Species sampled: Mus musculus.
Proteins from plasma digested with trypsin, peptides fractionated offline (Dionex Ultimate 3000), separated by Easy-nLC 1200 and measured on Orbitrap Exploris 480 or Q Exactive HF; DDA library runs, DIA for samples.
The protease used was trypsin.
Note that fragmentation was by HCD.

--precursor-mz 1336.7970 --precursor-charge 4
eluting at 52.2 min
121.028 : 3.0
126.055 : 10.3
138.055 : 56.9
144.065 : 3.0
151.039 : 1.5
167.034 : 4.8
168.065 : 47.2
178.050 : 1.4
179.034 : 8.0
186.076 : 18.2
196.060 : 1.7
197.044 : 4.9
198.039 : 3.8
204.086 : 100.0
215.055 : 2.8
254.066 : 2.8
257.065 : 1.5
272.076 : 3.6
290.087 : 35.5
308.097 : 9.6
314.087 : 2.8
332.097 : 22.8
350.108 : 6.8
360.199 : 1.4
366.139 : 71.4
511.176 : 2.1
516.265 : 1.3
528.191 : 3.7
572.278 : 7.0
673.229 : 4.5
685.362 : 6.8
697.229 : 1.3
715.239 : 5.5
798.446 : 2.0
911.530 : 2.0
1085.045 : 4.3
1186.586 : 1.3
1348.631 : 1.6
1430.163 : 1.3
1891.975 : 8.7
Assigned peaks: no ion series assigned
Plausible peptides: no confident match